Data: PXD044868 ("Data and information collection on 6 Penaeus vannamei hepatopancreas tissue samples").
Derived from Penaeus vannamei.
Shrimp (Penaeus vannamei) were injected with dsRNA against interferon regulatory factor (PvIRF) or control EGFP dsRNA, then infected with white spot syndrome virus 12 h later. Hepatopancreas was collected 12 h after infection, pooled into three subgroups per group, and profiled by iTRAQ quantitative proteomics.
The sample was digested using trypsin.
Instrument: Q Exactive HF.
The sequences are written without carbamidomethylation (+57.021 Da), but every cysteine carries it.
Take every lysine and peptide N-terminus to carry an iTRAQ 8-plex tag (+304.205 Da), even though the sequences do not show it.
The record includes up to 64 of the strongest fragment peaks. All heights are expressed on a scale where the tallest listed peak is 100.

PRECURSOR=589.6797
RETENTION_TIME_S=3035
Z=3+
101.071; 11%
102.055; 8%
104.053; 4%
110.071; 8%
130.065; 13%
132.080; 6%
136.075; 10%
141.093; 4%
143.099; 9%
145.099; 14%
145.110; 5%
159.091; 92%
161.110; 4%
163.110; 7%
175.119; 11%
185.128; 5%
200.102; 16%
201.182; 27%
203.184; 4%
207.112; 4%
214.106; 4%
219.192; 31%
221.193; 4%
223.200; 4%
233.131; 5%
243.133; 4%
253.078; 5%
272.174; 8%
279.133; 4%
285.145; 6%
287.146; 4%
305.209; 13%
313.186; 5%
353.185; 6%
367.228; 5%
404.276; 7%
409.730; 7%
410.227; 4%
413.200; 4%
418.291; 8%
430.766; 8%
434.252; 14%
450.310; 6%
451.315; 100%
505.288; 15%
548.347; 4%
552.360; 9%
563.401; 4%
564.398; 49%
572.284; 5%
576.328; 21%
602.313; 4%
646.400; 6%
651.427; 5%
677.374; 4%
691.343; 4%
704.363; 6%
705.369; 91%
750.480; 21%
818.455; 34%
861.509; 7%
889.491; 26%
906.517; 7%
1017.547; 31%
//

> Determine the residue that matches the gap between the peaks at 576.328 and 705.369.
They sit 129.041 apart, and that matches glutamate (E) (residue mass 129.043).

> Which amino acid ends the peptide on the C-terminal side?
Lysine, K.

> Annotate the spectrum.
451.315 → y1
564.398 → y2
750.480 → y3
434.252 → b1
505.288 → b2
576.328 → b3
705.369 → b4
818.455 → b5
889.491 → b6
1017.547 → b7
367.228 → y3-17(2+)
861.509 → y4-17
677.374 → a4
185.128 → int LA
200.102 → int AQ
243.133 → int EL
313.186 → int LAQ
101.071 → Imm-Q
102.055 → Imm-E
159.091 → Imm-W
305.209 → intact tag

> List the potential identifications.
1. EAAELAQWIK (very strong)

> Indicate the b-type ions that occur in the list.
b1, b2, b3, b4, b5, b6 and b7.

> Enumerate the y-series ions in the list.
y1, y2 and y3.